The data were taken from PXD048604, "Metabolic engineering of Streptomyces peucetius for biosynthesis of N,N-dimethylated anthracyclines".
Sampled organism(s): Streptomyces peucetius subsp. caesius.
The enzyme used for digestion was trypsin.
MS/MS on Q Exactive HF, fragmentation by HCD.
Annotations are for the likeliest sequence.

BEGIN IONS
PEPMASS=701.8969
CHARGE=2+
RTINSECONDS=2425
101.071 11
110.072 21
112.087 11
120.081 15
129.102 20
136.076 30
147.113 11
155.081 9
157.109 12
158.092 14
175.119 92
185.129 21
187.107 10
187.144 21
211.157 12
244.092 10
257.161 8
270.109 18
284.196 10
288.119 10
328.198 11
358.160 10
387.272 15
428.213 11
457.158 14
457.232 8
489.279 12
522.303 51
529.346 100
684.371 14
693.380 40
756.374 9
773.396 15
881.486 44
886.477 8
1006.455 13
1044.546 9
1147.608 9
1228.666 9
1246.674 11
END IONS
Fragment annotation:
175.119  y(1)
522.303  y(4)
881.486  b(9)
693.380  parent-NH3^2
136.076  imm. Y
158.092  y(1)-NH3
157.109  y(1)-H2O
1246.674  y(12)
112.087  imm. R-NH3
1228.666  b(12)
1044.546  b(10)
1147.608  y(11)
Likeliest peptide: RVAGPALTDYIAR - high, 90%
PTMs: none | Chemical formula: C62H103N19O18 | Theoretical neutral mass: 1401.7728 Da | Explained intensity: 43% | Cleavages seen: 5 of 12 | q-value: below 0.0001 | Observed mass: 1401.779 Da | Order taken from the database: A3-D9, I11-A12